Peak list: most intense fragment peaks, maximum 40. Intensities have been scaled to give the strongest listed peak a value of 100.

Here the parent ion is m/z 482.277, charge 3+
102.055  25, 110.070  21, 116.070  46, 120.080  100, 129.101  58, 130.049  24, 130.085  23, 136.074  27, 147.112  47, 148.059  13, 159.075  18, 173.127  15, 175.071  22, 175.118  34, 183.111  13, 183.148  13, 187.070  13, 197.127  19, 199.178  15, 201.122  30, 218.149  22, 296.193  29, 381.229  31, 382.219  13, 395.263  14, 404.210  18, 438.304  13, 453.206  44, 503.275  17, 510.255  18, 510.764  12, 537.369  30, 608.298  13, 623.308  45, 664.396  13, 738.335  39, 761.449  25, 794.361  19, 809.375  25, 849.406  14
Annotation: Y immonium (136.07); y1 (175.12); internal PVV (296.19); internal PVVV (395.26); b4 (438.30); y3 (453.21); b5 (537.37); y5 (623.31); y6 (738.34); y7 (809.38)
Rank 1: KIPVVVADGIYDR (very strong, 99%)
Modified residues: none
Formula: C66H109N17O19
Cleavages seen: 7 of 12
Neutral mass: 1443.809 Da

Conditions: The sample was obtained from Blautia producta ATCC 27340 = DSM 2950. Protein cleavage by trypsin. The fragments were produced by HCD.